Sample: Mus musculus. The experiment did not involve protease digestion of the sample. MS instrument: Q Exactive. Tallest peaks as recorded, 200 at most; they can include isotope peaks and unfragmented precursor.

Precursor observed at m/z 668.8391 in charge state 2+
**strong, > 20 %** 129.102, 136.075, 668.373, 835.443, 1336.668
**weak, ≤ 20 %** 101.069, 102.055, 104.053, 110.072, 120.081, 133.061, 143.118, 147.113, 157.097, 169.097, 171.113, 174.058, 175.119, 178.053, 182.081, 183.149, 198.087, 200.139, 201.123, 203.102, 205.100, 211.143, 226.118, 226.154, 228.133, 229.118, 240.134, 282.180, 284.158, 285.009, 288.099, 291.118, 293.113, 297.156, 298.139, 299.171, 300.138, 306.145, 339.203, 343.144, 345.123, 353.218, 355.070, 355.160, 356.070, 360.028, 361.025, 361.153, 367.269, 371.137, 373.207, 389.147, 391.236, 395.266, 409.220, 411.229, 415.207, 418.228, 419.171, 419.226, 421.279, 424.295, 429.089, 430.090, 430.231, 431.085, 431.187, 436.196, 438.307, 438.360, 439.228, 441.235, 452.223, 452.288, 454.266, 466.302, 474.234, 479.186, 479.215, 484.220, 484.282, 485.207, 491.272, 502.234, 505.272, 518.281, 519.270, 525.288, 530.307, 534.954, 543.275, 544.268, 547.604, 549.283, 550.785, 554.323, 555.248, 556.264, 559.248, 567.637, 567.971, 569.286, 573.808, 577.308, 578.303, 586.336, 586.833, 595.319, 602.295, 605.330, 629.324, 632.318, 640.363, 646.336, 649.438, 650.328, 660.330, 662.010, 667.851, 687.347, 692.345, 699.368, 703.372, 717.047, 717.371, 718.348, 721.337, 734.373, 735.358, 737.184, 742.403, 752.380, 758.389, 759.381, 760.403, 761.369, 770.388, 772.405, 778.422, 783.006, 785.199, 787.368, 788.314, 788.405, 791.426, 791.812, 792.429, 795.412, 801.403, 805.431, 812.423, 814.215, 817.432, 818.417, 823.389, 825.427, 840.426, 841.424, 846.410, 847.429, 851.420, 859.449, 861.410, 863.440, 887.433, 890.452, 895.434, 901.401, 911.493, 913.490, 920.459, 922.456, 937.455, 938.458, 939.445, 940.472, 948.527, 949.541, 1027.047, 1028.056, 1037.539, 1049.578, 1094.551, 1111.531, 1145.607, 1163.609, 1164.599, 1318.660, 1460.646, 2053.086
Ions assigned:
104.053	imm(M)
174.058	b1
175.119	y1
288.099	b2
361.153	a3
371.137	b3-H2O
389.147	b3
409.220	y7-H2O(2+)
418.228	y7(2+)
419.171	y3-NH3
436.196	y3
474.234	a4
484.220	b4-H2O
485.207	b4-NH3
502.234	b4
525.288	y9(2+)
549.283	y4
559.248	b5
632.318	y5-H2O
650.328	y5
660.330	parent-NH3(2+)
687.347	b6
760.403	y6-H2O
770.388	b7-H2O
778.422	y6
788.405	b7
817.432	y7-H2O
818.417	y7-NH3
835.443	y7
948.527	y8
1049.578	y9
1145.607	y10-H2O
1163.609	y10
1336.668	parent
ID: (ac)-MNTLGKTITC(cam)R
How sure: very high
Modifications: acetylation on the N-terminus and carbamidomethylation on C10
Calculated mass: 1335.6639 Da
Error: -0.2 ppm
Intensity explained: 36%
Backbone bonds with an ion: 9 of 10
Protein match: Alcohol dehydrogenase 6A (class V) (Adh6a, E9Q5Z6)
Measured neutral mass: 1335.664 Da
Order taken from the database: T9-C10